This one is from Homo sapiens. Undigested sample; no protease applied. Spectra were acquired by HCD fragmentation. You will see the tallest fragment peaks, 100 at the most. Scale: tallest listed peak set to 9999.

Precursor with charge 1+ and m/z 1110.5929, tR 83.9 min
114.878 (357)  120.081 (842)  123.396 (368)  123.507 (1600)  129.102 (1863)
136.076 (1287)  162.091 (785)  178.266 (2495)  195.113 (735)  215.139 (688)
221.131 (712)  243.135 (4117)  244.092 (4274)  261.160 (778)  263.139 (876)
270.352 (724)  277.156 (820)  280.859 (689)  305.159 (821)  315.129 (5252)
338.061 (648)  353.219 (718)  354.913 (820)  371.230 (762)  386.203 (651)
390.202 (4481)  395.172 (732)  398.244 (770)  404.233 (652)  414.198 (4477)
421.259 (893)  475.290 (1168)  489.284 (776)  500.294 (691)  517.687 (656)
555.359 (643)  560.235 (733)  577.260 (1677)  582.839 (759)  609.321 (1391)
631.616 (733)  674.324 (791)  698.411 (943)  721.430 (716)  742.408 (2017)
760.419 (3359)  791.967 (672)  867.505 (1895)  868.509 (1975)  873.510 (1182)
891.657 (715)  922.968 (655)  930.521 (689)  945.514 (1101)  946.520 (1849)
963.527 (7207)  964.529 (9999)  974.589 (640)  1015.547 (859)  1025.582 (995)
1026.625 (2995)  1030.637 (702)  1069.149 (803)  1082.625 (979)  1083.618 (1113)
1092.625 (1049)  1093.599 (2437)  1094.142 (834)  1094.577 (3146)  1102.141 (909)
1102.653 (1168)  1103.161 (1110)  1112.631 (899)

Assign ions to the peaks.
b3 315.129, b4 414.198, b2 244.092, y7 isotope 868.509, y7 867.505, b5 577.260, imm(Y) 136.076, int VYLV 475.290, b8 945.514, y3 421.259, imm(F) 120.081, b5-17 560.235, a4 386.203

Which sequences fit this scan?
NEAVYLVRF - 99%

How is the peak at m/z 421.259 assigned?
The peak at m/z 421.259 is y3: the last 3 residues (VRF), charge 1+.

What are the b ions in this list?
b2, b3, b4, b5 and b8.

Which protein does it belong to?
Nuclear cap-binding protein subunit 1 (NCBP1, Q09161), residues 122 to 130.